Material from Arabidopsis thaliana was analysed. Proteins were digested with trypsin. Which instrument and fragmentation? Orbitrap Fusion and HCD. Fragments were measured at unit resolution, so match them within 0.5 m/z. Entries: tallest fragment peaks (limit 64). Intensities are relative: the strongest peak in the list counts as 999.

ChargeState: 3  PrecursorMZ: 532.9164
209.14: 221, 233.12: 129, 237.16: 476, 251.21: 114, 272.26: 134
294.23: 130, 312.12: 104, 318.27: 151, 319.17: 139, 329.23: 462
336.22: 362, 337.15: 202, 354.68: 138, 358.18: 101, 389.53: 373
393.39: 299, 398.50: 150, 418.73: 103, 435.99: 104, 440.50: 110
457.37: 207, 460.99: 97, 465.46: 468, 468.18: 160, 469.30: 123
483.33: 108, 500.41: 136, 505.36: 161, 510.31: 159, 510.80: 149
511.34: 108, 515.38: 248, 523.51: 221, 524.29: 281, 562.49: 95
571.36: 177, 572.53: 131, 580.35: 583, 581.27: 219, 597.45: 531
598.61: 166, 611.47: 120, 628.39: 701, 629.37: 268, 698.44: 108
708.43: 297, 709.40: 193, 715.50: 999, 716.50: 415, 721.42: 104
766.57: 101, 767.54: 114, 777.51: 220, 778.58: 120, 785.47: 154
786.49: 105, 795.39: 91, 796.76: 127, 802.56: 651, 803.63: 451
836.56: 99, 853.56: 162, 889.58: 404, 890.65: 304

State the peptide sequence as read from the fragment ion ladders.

The precursor m/z of 532.9164 at charge 3+ translates to a neutral mass of 1595.727 Da.

y ions: C-terminus first, starting mass water plus a proton (19.018):
y2 272.26: +253.24 = a gap (could be P + R, in either order)
y3 329.23: +56.97 = G
y4 457.37: +128.14 = K/Q
y5 571.36: +113.99 = N
y6 628.39: +57.03 = G
y7 715.50: +87.11 = S
y8 802.56: +87.06 = S
y9 889.58: +87.02 = S
Between the last y ion and the whole peptide (MH+): 707.15 = a gap that this step does not resolve

b ions, from the N-terminus, starting at a proton (1.007):
b2 237.16: +236.15 = a gap (could be H + V, in either order)
b3 336.22: +99.06 = V
b4 465.46: +129.24 = E
b5 580.35: +114.89 = D
b6 708.43: +128.08 = K/Q
b7 795.39: +86.96 = S

Partial sequence: {236.15}VED(K/Q)SSSGN(K/Q)G{253.24}.

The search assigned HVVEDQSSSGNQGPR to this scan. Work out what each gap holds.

HV weighs 236.127, for the gap of 236.15.
PR weighs 253.154, for the gap of 253.24.
Calculated mass 1595.729 Da; observed 1595.727 Da.

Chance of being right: 0.99
Assignments: 209.14 (a2), 237.16 (b2), 272.26 (y2), 318.27 (b3-H2O), 329.23 (y3), 336.22 (b3), 358.18 (y7++), 398.50 (b7++), 457.37 (y4), 465.46 (b4), 571.36 (y5), 580.35 (b5), 581.27 (b5 isotope), 628.39 (y6), 629.37 (y6 isotope), 708.43 (b6), 715.50 (y7), 716.50 (y7 isotope), 795.39 (b7), 802.56 (y8), 889.58 (y9)